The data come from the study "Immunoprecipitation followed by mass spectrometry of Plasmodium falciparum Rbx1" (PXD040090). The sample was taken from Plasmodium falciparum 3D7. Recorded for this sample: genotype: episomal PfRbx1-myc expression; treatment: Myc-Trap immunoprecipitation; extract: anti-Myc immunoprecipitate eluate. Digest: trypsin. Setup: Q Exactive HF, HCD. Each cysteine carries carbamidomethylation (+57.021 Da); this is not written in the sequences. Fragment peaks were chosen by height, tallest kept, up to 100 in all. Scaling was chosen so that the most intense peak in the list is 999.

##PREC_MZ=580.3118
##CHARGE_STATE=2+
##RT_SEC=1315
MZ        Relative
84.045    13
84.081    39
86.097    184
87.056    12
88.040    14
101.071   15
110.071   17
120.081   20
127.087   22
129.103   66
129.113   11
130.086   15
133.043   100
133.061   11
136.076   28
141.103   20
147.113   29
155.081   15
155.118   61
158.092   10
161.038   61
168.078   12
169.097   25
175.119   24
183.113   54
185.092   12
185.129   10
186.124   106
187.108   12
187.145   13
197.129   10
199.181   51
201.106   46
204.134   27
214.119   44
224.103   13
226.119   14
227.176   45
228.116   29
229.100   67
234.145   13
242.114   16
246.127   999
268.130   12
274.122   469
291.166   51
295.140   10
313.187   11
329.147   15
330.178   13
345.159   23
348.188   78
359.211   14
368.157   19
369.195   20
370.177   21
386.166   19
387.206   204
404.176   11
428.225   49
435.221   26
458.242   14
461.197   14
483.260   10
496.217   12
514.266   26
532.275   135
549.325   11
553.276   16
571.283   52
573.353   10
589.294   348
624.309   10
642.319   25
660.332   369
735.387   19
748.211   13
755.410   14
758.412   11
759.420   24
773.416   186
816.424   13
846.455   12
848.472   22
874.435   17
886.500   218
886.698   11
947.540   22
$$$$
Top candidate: CILLAGPSGSGK
Estimated confidence: very high
Monoisotopic mass: 1158.6067 Da
Matched intensity: 79%
Backbone bonds with an ion: 10 of 11
Explained peaks: [(147.113, "y1"), (204.134, "y2"), (291.166, "y3"), (348.188, "y4"), (435.221, "y5"), (532.275, "y6"), (589.294, "y7"), (660.332, "y8"), (773.416, "y9"), (886.500, "y10"), (274.122, "b2"), (387.206, "b3"), (129.103, "y1-H2O"), (130.086, "y1-NH3"), (186.124, "y2-H2O"), (187.108, "y2-NH3"), (330.178, "y4-H2O"), (514.266, "y6-H2O"), (571.283, "y7-H2O"), (642.319, "y8-H2O"), (755.410, "y9-H2O"), (369.195, "b3-H2O"), (133.043, "a1"), (246.127, "a2"), (359.211, "a3"), (127.087, "int(GP-CO)"), (155.081, "int(GP)"), (185.092, "int(PS)"), (185.129, "int(LA)"), (199.181, "int(IL-CO)"), (224.103, "int(GPS-H2O)"), (226.119, "int(AGP)"), (227.176, "int(IL)"), (242.114, "int(GPS)"), (329.147, "int(PSGS)"), (386.166, "int(PSGSG)"), (84.081, "imm(K-NH3)"), (86.097, "imm(L/I)")]